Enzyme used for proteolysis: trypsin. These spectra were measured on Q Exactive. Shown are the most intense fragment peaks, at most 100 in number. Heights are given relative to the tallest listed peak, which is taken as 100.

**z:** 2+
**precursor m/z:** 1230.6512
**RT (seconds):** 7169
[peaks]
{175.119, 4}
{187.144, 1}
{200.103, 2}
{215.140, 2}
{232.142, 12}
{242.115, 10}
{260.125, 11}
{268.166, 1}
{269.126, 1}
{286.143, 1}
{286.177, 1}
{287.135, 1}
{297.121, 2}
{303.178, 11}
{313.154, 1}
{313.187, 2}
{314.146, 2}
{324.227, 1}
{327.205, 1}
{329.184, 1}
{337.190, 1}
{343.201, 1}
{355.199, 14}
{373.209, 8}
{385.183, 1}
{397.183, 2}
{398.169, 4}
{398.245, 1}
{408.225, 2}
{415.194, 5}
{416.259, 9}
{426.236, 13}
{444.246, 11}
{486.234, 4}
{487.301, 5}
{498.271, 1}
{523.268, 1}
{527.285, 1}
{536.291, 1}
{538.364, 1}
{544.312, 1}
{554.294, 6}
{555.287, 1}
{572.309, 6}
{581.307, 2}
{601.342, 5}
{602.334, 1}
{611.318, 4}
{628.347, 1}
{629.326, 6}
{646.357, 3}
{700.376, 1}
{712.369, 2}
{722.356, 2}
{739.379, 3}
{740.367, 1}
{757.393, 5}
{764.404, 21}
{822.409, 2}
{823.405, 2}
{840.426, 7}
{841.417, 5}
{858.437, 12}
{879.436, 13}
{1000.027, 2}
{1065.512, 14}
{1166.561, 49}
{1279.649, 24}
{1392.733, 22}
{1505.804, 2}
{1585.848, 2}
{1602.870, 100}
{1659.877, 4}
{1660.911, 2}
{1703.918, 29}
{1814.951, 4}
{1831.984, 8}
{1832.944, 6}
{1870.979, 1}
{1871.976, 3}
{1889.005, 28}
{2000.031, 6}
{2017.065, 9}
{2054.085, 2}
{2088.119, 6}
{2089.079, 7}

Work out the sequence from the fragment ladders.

Precursor m/z 1230.6512, charge 2+, neutral mass 2459.288 Da.

y ladder, read from the C-terminal end, beginning with water plus a proton (19.018):
y1 175.119: +156.101 = R
y2 232.142: +57.023 = G
y3 303.178: +71.036 = A
y4 416.259: +113.081 = L/I
y5 487.301: +71.042 = A
y6 601.342: +114.041 = N
y7 764.404: +163.062 = Y
y8 879.436: +115.032 = D
y9 1065.512: +186.076 = W
y10 1166.561: +101.049 = T
y11 1279.649: +113.088 = L/I
y12 1392.733: +113.084 = L/I
y13 1505.804: +113.071 = L/I
y14 1602.870: +97.066 = P
y15 1703.918: +101.048 = T
y16 1831.984: +128.066 = Q
y17 1889.005: +57.021 = G
y18 2017.065: +128.060 = Q
y19 2088.119: +71.054 = A
Remainder from the last y ion to MH+: 372.18 = a gap consistent with W + W

b series, read from the N-terminus, starting from a proton (1.007):
b 260.125: +259.118 = a mass that would fit C(+57.02) + V, or K + M, or M + Q
b 373.209: +113.084 = L/I
b 444.246: +71.037 = A
b 572.309: +128.063 = Q
b 629.326: +57.017 = G
b 757.393: +128.067 = Q
b 858.437: +101.044 = T

So far the sequence reads [259.118 Da]LAQGQTPLLLTWDYNALAGR, with masses in place of the unread parts. L is written for L/I.

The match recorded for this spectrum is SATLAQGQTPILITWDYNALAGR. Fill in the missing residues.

The gap of 259.118 is SAT, calculated 259.117.
The peptide's calculated mass is 2459.281 Da.

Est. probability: 99%
Matched peaks: {"175.119": "y1", "187.144": "int. TL-28", "200.103": "int. AQ", "215.140": "int. TL", "232.142": "y2", "242.115": "b3-18", "260.125": "b3", "268.166": "int. ATL-18", "269.126": "int. GQT-18", "286.177": "int. ATL", "287.135": "int. GQT", "303.178": "y3", "313.187": "int. LAQ", "314.146": "int. QGQ", "324.227": "int. PIL", "355.199": "b4-18", "373.209": "b4", "385.183": "int. AQGQ", "415.194": "int. QGQT", "416.259": "y4", "426.236": "b5-18", "444.246": "b5", "487.301": "y5", "538.364": "int. PILIT", "544.312": "a6", "554.294": "b6-18", "555.287": "b6-17", "572.309": "b6", "601.342": "y6", "611.318": "b7-18", "629.326": "b7", "739.379": "b8-18", "740.367": "b8-17", "757.393": "b8", "764.404": "y7", "840.426": "b9-18", "841.417": "b9-17", "858.437": "b9", "879.436": "y8", "1000.027": "y18-18^2", "1065.512": "y9", "1166.561": "y10", "1279.649": "y11", "1392.733": "y12", "1505.804": "y13", "1585.848": "y14-17", "1602.870": "y14", "1703.918": "y15", "1814.951": "y16-17", "1831.984": "y16", "1870.979": "y17-18", "1871.976": "y17-17", "1889.005": "y17", "2000.031": "y18-17", "2017.065": "y18", "2088.119": "y19"}